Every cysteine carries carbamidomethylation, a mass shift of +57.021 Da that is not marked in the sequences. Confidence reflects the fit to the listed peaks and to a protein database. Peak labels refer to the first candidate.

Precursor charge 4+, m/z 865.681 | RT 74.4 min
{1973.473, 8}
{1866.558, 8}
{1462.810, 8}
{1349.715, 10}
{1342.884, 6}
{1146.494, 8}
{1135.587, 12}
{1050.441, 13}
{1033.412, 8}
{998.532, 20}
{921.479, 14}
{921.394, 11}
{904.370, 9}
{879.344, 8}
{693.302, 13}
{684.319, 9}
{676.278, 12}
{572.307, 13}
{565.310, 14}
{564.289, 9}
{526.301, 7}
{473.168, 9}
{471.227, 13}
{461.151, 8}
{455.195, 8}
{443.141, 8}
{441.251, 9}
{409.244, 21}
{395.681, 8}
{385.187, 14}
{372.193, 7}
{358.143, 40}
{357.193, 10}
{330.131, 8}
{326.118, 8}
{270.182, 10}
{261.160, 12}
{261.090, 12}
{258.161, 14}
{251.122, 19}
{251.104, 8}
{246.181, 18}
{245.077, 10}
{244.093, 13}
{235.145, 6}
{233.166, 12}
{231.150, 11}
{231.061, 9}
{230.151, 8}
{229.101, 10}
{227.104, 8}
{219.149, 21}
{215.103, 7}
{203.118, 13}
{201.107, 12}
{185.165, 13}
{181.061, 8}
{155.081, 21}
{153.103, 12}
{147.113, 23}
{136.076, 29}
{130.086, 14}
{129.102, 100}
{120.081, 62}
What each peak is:
y1+: 147.113
y2+: 246.181
y3+: 409.244
y4+: 572.307
y8+: 998.532
y9+: 1135.587
y11+: 1349.715
y12+: 1462.810
b5+: 693.302
b6++: 395.681
b7+: 921.394
b8+: 1050.441
y1-H2O+: 129.102
y1-NH3+: 130.086
b5-NH3+: 676.278
b7-NH3+: 904.370
b8-NH3+: 1033.412
b9-NH3+: 1146.494
int(VDD): 330.131
int(PME): 358.143
int(QYY): 455.195
int(DDET): 461.151
int(PMEI): 471.227
int(DPME): 473.168
imm. F: 120.081
imm. Y: 136.076
Candidate sequences:
1. [Carbamyl]-KFMQDPMEIFVDDETKLTLHGLQQYYVK	high
Elemental formula: C157H239N37O47S2; Calculated monoisotopic mass: 3458.6891 Da; Explained intensity: 55%; Observed mass: 3458.695 Da

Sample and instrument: Species of origin: Homo sapiens. The sample: clinical group: histologically normal; time: fetal; material: testis; extract: basic reversed-phase peptide fractionation; method: basic reversed-phase fractionation, LTQ Orbitrap Elite; fraction: 13. Peptides were generated by digestion with trypsin. Fragmented by HCD.